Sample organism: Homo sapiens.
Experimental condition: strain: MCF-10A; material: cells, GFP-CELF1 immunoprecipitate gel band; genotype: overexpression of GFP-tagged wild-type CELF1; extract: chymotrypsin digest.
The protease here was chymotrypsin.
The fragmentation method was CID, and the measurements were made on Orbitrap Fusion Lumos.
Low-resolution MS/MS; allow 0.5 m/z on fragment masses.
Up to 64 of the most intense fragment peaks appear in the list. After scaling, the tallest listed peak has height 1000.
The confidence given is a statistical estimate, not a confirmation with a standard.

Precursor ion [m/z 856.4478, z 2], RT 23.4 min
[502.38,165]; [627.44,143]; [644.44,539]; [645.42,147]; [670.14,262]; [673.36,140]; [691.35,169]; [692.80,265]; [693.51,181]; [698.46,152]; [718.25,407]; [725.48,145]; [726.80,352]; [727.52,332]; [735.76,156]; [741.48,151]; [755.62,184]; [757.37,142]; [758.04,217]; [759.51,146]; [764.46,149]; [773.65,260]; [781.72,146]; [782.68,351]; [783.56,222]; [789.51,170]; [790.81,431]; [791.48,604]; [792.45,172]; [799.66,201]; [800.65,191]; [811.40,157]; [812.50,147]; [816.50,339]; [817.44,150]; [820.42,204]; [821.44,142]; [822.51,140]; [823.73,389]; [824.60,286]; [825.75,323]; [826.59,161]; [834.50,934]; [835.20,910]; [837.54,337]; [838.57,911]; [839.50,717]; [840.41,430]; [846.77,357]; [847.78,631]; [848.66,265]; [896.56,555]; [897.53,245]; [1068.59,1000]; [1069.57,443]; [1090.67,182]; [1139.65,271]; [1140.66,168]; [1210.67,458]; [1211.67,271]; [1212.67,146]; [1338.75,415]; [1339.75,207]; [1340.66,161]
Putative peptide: TPEGERLIGDAAKNQL - secure
Modifications: none
Elemental formula: C72H122N22O26
Calculated monoisotopic mass: 1710.8901 Da
Measured neutral mass: 1710.881 Da
Residues whose order the peaks leave open: T1-I8, N14-L16
Marked peaks:
  502.38 y4
  627.44 y6-NH3
  644.44 y6
  645.42 y6 isotope
  741.48 y7-H2O
  759.51 y7
  816.50 y8
  817.44 y8 isotope
  847.78 p-H2O 2+
  896.56 b8
  897.53 b8 isotope
  1068.59 b10
  1069.57 b10 isotope
  1139.65 b11
  1140.66 b11 isotope
  1210.67 b12
  1211.67 b12 isotope
  1338.75 b13
  1339.75 b13 isotope